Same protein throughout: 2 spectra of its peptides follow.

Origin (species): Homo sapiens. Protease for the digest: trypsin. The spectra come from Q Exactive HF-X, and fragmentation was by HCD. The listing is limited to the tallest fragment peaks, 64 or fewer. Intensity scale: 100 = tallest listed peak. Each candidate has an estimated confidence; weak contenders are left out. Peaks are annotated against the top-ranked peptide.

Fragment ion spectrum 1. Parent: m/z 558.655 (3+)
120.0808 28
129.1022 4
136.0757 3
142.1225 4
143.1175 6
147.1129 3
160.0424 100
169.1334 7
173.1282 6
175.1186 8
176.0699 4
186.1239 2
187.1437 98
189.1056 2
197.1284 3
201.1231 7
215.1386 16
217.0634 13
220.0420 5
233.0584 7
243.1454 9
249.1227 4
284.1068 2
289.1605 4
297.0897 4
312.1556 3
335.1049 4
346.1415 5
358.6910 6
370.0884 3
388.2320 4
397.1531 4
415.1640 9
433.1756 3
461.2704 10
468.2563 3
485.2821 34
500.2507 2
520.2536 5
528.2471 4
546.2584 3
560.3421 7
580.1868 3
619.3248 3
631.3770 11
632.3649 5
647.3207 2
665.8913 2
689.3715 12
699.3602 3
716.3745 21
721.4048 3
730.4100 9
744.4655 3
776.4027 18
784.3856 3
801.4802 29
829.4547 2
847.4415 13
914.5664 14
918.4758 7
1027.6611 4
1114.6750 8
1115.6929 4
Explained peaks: y(1) 147.1129, y(4) 461.2704, y(5) 560.3421, y(6) 631.3770, y(7) 744.4655, y(8) 801.4802, y(9) 914.5664, y(10) 1027.6611, y(11) 1114.6750, y(13)^2+ 665.8913, y(14)^2+ 730.4100, b(2) 215.1386, y(1)-H2O 129.1022, y(14)-H2O^2+ 721.4048, b(2)-H2O 197.1284, a(2) 187.1437, internal-IEC 346.1415, internal-ECIS 433.1756
Best hit: TIECISLIGLAVGKEK
Chance of being right: 99%
Likely interfering peptide: GAEEMETVIPVDVMR (3+, m/z 559.27): y(1) 175.1186, y(4) 520.2536, y(5) 619.3248, y(6) 716.3745, y(7) 829.4547

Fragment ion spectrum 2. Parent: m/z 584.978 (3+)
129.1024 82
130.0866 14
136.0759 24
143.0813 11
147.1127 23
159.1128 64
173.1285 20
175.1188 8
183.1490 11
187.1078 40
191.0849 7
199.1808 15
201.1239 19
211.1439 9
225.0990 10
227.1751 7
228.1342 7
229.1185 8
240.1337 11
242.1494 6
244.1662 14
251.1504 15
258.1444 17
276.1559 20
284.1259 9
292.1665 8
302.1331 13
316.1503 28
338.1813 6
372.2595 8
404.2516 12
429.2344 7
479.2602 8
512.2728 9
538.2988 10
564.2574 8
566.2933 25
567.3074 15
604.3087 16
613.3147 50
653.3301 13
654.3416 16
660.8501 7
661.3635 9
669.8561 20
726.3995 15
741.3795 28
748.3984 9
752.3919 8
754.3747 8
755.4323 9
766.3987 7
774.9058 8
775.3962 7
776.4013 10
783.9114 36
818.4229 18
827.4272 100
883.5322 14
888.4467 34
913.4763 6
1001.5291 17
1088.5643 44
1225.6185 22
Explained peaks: y(1) 147.1127, y(2) 276.1559, y(3) 404.2516, y(4) 567.3074, y(5) 654.3416, y(6) 741.3795, y(7) 888.4467, y(8) 1001.5291, y(9) 1088.5643, y(10) 1225.6185, y(10)^2+ 613.3147, y(11)^2+ 669.8561, y(12)^2+ 726.3995, y(13)^2+ 783.9114, y(14)^2+ 827.4272, b(2) 187.1078, b(3) 302.1331, b(7) 752.3919, y(1)-H2O 129.1024, y(1)-NH3 130.0866, y(2)-H2O 258.1444, y(10)-H2O^2+ 604.3087, y(11)-H2O^2+ 660.8501, y(13)-H2O^2+ 774.9058, y(13)-NH3^2+ 775.3962, y(14)-H2O^2+ 818.4229, b(3)-H2O 284.1259, a(2) 159.1128, internal-SI-CO 173.1285, internal-IL-CO 199.1808, internal-SI 201.1239, internal-HS 225.0990, internal-IL 227.1751, internal-DI 229.1185, internal-LH 251.1504, internal-YK 292.1665, internal-SDI 316.1503, internal-LHS 338.1813, internal-SDIL 429.2344, internal-DILH 479.2602, Y immonium 136.0759
Best hit: VSDILHSIFSSYKEK
Chance of being right: 99%

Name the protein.
Importin-5 (IPO5, O00410).

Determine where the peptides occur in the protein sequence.
TIECISLIGLAVGKEK (557-572), VSDILHSIFSSYKEK (842-856).

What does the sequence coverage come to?
Together they cover 31 out of 1097 residues (3%).